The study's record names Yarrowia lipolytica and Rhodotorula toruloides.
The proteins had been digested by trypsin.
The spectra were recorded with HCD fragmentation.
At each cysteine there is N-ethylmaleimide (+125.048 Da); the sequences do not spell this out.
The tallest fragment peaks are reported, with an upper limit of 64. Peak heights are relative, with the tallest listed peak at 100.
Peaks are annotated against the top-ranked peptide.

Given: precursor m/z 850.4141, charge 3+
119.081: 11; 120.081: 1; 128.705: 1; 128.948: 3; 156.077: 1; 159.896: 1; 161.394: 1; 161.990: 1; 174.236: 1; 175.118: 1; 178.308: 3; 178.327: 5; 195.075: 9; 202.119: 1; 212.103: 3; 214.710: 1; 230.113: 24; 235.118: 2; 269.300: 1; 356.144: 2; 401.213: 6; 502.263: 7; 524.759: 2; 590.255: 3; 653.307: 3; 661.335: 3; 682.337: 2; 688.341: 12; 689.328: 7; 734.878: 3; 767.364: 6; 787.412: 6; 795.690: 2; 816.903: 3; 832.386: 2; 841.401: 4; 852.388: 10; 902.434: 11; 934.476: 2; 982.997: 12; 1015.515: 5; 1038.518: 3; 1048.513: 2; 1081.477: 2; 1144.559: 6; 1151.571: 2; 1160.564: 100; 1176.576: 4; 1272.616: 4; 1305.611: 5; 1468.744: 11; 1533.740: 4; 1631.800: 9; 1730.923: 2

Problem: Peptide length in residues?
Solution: 21 residues.

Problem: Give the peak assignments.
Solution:
ion	m/z
y(1)+ +R	175.118
y(3)+ +PE	401.213
y(4)+ +T	502.263
y(5)+ +W	688.341
y(6)+ +V	787.412
y(7)+ +D	902.434
y(8)+ +L	1015.515
y(9)+ +E	1144.559
y(10)+ +Q	1272.616
y(12)+ +PV	1468.744
y(12)++	734.878
y(13)+ +Y	1631.800
y(15)++ +HV	934.476
y(16)++ +P	982.997
y(19)++ +PEE	1160.564
b(2)+ +TQ	230.113
b(9)+	1081.477
y(17)-H2O++	1038.518
y(19)-H2O++	1151.571
b(2)-H2O+	212.103
a(2)+	202.119
internal PH	235.118
internal PEE	356.144
internal PEEPH	590.255
internal PVQELD	682.337
internal PEEPHV	689.328

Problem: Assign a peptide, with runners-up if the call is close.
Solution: TQPEEPHVYPVQELDVWTPER (0.99)